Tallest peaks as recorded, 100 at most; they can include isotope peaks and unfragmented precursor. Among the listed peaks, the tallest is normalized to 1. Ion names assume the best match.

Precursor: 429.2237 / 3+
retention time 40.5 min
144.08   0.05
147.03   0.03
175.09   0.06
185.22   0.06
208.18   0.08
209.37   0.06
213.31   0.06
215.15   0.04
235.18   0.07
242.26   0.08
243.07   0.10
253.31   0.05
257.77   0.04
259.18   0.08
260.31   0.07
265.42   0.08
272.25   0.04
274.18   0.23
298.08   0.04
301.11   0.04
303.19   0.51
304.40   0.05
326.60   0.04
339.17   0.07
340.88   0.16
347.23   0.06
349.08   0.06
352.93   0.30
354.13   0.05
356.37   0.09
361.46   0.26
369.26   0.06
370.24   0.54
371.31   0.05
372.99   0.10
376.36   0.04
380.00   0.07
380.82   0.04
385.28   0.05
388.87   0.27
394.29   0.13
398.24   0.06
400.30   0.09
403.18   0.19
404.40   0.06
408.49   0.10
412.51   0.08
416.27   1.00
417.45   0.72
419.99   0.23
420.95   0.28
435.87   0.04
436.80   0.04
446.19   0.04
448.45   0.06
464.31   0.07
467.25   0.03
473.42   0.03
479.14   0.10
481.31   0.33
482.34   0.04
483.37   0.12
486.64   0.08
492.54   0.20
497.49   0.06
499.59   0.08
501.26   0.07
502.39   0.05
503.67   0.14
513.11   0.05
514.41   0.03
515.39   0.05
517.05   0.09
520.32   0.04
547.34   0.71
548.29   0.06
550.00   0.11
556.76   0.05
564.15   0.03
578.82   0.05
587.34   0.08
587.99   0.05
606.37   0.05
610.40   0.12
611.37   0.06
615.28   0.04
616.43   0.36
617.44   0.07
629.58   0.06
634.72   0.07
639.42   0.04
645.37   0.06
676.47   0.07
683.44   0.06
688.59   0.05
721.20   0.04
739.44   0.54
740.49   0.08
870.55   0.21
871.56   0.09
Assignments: 147.03 y1; 303.19 y2; 416.27 y3; 610.40 y5; 483.37 b9-H2O^2; 274.18 a3; 492.54 b9^2 or y8^2; 611.37 y5+i
First choice: GEDDKMPPLRK
Assignment confidence: 70%
Measured neutral mass: 1284.649 Da

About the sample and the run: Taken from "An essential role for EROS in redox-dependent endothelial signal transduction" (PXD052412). The sample analysed here came from Homo sapiens. Sample conditions: strain: HUVEC; material: cells. Proteolysis: trypsin. MS2 spectra: CID, acquired on LTQ Orbitrap Elite. MS2 resolution: low (0.5 m/z tolerance).